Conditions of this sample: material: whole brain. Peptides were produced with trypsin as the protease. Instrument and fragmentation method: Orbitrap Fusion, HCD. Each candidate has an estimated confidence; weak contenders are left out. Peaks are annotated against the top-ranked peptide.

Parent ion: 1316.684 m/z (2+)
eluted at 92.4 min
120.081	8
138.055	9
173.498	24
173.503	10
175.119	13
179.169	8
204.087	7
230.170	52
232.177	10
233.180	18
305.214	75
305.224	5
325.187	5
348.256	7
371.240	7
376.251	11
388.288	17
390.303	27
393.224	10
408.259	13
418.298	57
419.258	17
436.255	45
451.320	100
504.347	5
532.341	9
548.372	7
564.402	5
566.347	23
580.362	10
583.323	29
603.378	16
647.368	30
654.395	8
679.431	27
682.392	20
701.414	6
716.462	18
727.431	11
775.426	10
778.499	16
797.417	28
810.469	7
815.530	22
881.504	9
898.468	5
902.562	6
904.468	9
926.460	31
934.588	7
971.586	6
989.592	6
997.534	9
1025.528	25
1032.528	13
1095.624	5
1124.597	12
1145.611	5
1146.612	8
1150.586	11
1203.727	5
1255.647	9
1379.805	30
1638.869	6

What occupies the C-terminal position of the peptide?
Lysine, symbol K.

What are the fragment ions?
451.32 (y1+ +K[TMTpro]), 580.36 (y2+ +E), 727.43 (y3+ +F), 419.26 (b1+ +[TMTpro]-N), 532.34 (b2+ +L), 647.37 (b3+ +D), 775.43 (b4+ +Q), 904.47 (b5+ +E), 1032.53 (b6+ +Q), 1145.61 (b7+ +L), 810.47 (y4-CH4SO+), 881.50 (y5-CH4SO+), 1255.65 (y8-NH3+), 504.35 (a2+), 120.08 (immonium F), 305.21 (whole tag)

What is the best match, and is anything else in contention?
[TMTpro]-NLDQEQLSQVLDAM[Oxidation]FEK[TMTpro] (good, 90%)
Likely co-fragmented peptide: [TMTpro]-MFVDEVVTGQEC[Carbamidomethyl]GVVLDK[TMTpro] (2+), giving 566.35 (y2+), 583.32 (b2+), 679.43 (y3+), 682.39 (b3+), 778.50 (y4+), 797.42 (b4+), 926.46 (b5+), 934.59 (y6+), 1025.53 (b6+), 1124.60 (b7+)